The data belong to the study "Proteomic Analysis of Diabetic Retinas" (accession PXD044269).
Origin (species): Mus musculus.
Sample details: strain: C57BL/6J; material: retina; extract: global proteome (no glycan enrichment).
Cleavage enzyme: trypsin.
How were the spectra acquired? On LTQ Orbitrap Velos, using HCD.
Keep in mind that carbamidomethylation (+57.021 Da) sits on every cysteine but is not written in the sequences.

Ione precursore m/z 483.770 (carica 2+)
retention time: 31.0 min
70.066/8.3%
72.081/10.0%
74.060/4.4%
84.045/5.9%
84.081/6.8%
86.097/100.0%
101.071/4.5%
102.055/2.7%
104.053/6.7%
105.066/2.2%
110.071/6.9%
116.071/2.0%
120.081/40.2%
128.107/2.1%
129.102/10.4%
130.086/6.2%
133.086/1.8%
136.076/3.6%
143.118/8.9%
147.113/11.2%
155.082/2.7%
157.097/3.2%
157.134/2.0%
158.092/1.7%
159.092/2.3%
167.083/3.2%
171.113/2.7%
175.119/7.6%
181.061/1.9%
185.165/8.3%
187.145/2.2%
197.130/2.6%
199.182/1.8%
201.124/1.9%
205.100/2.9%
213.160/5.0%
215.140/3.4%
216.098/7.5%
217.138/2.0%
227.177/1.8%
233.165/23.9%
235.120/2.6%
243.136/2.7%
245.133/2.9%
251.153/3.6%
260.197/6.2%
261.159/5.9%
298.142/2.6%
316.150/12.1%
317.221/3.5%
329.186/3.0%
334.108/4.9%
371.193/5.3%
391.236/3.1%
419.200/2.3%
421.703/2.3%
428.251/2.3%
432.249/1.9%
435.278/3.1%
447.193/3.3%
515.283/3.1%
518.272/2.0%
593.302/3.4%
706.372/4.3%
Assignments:
y_1 147.113
y_2 260.197
y_3 391.236
y_5 593.302
y_6 706.372
b_2 261.159
y_1-H2O 129.102
y_1-NH3 130.086
a_2 233.165
internal-LS 201.124
internal-MI-CO 217.138
internal-MI 245.133
internal-LSD 316.150
internal-SDM 334.108
internal-LSDM 447.193
imm K-NH3 84.081
imm L/I 86.097
imm M 104.053
imm F 120.081
Best match: LFLSDMIK
Conf.: 99%
PTMs: none; Molecular formula: C45H75N9O12S; Explained intensity: 61%; From protein: Neurobeachin (Nbea, Q9EPN1); Position in protein: 857-864; Taxon: Mus musculus